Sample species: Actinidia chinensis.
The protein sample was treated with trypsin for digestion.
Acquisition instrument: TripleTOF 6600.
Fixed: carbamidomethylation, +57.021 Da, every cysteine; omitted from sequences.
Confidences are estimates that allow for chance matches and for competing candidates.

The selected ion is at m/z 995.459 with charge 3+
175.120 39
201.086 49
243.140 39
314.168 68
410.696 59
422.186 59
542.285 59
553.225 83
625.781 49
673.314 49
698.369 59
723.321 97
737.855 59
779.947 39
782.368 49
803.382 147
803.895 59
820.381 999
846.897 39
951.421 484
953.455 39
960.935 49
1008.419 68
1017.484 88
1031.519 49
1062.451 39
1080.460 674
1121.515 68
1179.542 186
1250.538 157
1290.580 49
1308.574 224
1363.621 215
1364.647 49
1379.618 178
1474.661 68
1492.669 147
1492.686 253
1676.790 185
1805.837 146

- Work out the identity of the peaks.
  175.120 (y1), 201.086 (int(AE)), 314.168 (int(ELA)), 410.696 (y7++), 422.186 (y3), 553.225 (y4), 625.781 (b11++), 673.314 (b12-H2O++), 723.321 (y6), 737.855 (y13-H2O++), 803.382 (b14++), 820.381 (y7), 951.421 (y8), 1008.419 (b9), 1017.484 (b18++), 1062.451 (y9-H2O), 1080.460 (y9), 1121.515 (b10), 1179.542 (y10), 1250.538 (b11), 1290.580 (y11-H2O), 1308.574 (y11), 1363.621 (b12), 1379.618 (y12), 1474.661 (b13-H2O), 1492.669 (b13), 1492.686 (y13), 1676.790 (b15), 1805.837 (b16)

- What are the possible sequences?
  DMSQADFGRLEIELAEVEMPGLMSCR (almost certain)

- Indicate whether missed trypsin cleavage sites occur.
  missed=1; after R9.

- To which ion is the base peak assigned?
  m/z 820.381 corresponds to y7, i.e. the last 7 residues (PGLMSCR), charge 1+.

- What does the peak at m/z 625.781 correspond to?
  m/z 625.781 is b11++: the first 11 residues (DMSQADFGRLE), charge 2+.